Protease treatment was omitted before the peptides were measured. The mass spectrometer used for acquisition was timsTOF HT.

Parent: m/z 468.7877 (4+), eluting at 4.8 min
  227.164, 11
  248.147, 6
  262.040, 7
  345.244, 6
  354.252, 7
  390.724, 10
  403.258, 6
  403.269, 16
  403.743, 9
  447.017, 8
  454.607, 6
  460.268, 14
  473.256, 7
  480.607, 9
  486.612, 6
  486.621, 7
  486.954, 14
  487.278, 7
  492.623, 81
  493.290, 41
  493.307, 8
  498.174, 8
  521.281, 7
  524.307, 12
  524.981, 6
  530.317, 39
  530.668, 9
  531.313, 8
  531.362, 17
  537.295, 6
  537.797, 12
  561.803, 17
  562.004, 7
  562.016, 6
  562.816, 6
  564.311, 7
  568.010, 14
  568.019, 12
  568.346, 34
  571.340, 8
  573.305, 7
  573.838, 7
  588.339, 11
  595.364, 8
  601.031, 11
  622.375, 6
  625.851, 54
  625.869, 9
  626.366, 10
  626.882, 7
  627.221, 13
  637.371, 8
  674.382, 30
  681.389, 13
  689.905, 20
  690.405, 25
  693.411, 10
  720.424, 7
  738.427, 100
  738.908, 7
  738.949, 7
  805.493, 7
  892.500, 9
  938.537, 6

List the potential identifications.
AVLLPKKTESHHKAKGK 0.99

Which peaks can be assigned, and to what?
internal PKK (354.25) | y4 (403.27) | y12+++ (460.27) | y13+++ (492.62) | y14+++ (530.32) | y5 (531.36) | y10++ (561.80) | y15+++ (568.01) | y16+++ (601.03) | y11++ (625.85) | y12-NH3++ (681.39) | y12++ (689.91) | y12++ iso1 (690.41) | y13++ (738.43) | y7 (805.49) | y8 (892.50)